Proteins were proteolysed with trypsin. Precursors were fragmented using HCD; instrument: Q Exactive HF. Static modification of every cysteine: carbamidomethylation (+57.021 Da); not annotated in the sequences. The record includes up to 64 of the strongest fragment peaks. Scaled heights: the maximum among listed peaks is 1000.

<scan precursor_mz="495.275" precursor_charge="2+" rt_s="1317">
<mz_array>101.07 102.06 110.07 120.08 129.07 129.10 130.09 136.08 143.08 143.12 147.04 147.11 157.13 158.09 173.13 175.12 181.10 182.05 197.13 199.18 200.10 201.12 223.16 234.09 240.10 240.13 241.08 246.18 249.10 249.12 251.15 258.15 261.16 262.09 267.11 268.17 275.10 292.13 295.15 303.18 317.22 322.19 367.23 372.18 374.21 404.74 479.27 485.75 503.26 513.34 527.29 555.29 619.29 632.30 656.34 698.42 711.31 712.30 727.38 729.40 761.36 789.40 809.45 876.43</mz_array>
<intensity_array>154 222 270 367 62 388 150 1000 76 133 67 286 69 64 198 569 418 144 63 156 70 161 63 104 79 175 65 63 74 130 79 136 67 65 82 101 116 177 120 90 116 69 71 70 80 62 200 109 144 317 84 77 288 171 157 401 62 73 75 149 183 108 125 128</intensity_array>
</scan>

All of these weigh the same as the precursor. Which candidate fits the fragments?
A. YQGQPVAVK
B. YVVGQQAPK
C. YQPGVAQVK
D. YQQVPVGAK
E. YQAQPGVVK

Option A, YQGQPVAVK. The matched b and y ions number 6 for A, 1 for B, 4 for C, 3 for D and 4 for E.

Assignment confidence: confident, 99%
What each peak is: 101.07 imm. Q | 129.10 y1-H2O | 130.09 y1-NH3 | 136.08 imm. Y | 147.11 y1 | 246.18 y2 | 268.17 internal PVA | 275.10 b2-NH3 | 292.13 b2 | 317.22 y3 | 367.23 internal PVAV | 513.34 y5 | 698.42 y7 | 809.45 y8-NH3